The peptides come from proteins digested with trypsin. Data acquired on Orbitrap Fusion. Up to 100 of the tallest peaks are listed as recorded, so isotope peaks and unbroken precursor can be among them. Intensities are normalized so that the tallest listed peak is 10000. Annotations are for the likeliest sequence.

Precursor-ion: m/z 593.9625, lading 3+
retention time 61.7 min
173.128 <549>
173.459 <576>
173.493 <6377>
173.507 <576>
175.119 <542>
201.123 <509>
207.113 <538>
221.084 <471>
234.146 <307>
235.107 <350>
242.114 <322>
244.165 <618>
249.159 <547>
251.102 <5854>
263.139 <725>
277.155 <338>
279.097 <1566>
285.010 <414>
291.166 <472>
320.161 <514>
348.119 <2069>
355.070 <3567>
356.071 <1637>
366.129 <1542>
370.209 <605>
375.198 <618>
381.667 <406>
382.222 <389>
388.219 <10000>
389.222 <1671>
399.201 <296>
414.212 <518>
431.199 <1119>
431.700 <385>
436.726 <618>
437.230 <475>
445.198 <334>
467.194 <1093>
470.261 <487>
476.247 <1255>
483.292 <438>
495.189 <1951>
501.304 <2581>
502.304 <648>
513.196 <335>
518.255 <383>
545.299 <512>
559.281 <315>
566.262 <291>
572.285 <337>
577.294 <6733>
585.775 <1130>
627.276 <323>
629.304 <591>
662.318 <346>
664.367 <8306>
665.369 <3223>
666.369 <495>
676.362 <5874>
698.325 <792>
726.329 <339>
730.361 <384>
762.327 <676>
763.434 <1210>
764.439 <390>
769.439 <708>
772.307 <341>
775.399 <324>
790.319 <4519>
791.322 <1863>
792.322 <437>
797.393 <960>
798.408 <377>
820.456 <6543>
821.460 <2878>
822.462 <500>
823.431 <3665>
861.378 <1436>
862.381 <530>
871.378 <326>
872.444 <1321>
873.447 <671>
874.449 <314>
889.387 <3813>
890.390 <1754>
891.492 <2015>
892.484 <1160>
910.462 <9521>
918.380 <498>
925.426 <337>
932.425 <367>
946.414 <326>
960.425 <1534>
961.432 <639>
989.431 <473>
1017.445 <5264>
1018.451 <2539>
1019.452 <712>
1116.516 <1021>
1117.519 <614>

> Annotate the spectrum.
y2 +SK = 234.146, y3 +G = 291.166, y4 +P = 388.219, y5 +L = 501.304, y6 +Y = 664.367, y7 +V = 763.434, y7²⁺ = 382.222, y8 +G = 820.456, y9 +A = 891.492, b2 +YL = 277.155, b3 +H = 414.212, b5 +GT = 572.285, b6 +G = 629.304, b7 +C(cm) = 790.319, b8 +V = 889.387, b8²⁺ = 445.198, b9 +A = 960.425, b10 +G = 1017.445, b11 +V = 1116.516, y4-H2O = 370.209, y5-H2O = 483.292, b7-H2O = 772.307, b8-H2O = 871.378, a2 = 249.159, a7 = 762.327, a9 = 932.425, int. PGS = 242.114, int. GVY = 320.161, y4+i = 389.222, y5+i = 502.304, y6+i = 665.369, y6+2i = 666.369, y7+i = 764.439, b7+i = 791.322, b7+2i = 792.322, y8+i = 821.460, y8+2i = 822.462, b8+i = 890.390, b9+i = 961.432, b10+i = 1018.451, b10+2i = 1019.452, b11+i = 1117.519

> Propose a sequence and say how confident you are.
* YLHGTGC(cm)VAGVYLPGSK (confidence 0.99)